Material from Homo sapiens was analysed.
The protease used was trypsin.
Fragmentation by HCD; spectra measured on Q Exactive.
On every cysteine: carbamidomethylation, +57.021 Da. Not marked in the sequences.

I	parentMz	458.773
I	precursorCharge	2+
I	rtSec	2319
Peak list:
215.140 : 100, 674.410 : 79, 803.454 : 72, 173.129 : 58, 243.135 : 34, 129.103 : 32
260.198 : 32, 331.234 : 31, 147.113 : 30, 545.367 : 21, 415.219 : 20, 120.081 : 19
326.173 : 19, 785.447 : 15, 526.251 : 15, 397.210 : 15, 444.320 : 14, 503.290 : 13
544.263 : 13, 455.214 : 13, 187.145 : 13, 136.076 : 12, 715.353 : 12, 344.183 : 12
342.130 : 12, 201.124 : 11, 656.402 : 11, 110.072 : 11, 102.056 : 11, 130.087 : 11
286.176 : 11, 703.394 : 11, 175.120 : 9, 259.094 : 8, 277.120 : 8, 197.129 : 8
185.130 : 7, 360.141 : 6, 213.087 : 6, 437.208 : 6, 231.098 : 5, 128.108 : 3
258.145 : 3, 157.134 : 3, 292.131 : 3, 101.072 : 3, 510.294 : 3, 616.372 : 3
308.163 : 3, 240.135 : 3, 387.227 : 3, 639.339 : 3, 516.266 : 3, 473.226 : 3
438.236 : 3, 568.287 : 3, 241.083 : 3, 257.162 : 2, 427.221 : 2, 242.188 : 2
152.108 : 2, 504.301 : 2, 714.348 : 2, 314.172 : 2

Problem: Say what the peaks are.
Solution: 147.113 (y1); 260.198 (y2); 331.234 (y3); 444.320 (y4); 545.367 (y5); 674.410 (y6); 803.454 (y7); 243.135 (b2); 473.226 (b4); 129.103 (y1-H2O); 130.087 (y1-NH3); 242.188 (y2-H2O); 656.402 (y6-H2O); 785.447 (y7-H2O); 455.214 (b4-H2O); 639.339 (b6-H2O); 215.140 (a2); 344.183 (a3); 157.134 (LA-CO internal); 185.130 (LA internal); 213.087 (ET-H2O internal); 231.098 (ET internal); 241.083 (EE-H2O internal); 259.094 (EE internal); 286.176 (TLA internal); 342.130 (EET-H2O internal); 360.141 (EET internal); 415.219 (ETLA internal); 102.056 (imm. E)

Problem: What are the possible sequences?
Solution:
1. IEETLALK - 99%

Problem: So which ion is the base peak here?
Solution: mz=215.140; ion=a2; description=the first 2 residues (IE), charge 1+, minus CO

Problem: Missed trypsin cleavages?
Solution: No missed sites.

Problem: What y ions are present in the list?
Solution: y1, y2, y3, y4, y5, y6 and y7.

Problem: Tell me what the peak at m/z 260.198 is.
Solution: The peak at m/z 260.198 belongs to y2, i.e. the last 2 residues (LK), charge 1+.